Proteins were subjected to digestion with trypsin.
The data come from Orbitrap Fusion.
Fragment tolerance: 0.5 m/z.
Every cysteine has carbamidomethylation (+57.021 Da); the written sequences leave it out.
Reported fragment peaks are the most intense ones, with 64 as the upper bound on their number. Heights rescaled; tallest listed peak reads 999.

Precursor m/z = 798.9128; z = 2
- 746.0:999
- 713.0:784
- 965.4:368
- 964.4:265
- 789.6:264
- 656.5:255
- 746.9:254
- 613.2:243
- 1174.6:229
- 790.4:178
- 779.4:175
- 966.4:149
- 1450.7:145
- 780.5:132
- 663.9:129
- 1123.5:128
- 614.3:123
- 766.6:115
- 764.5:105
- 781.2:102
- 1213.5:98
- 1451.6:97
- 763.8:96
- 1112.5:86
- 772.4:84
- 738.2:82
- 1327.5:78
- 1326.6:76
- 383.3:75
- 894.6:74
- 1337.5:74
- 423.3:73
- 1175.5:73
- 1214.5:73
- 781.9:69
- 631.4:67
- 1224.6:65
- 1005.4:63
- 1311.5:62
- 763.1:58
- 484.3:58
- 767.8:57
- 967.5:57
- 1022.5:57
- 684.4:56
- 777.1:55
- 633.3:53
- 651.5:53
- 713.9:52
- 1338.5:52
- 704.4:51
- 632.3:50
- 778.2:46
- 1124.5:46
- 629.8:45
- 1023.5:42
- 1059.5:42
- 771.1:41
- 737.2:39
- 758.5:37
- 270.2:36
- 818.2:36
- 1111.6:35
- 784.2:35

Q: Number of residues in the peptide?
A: Residues: 14.

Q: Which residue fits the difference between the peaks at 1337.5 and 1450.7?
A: A residue mass of 113.1, that of leucine or isoleucine (L/I), matches the observed gap of 113.2.

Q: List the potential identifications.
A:
  GDISTTQDKLDYIK [99%]

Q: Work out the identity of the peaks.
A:
m/z 423.3: y3 +YIK
m/z 651.5: y5 +LD
m/z 779.4: y6 +K
m/z 894.6: y7 +D
m/z 1022.5: y8 +Q
m/z 1123.5: y9 +T
m/z 1224.6: y10 +T
m/z 613.2: y10^2
m/z 1311.5: y11 +S
m/z 656.5: y11^2
m/z 713.0: y12^2 +I
m/z 818.2: b8
m/z 1059.5: b10 +KL
m/z 1174.6: b11 +D
m/z 1337.5: b12 +Y
m/z 1450.7: b13 +I
m/z 633.3: y5-H2O
m/z 1005.4: y8-NH3
m/z 1023.5: y8 M+1
m/z 1124.5: y9 M+1
m/z 1175.5: b11 M+1
m/z 1338.5: b12 M+1
m/z 1451.6: b13 M+1

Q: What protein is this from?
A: FAD/NAD(P)-binding oxidoreductase (B2M23_13990, A0AAC9QVW7), residues 273 to 286 (not unique: other genes encoding it, 1).

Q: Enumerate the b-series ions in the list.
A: b8, b10, b11, b12 and b13.

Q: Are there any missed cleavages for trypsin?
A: Number missed: 1, directly after K9.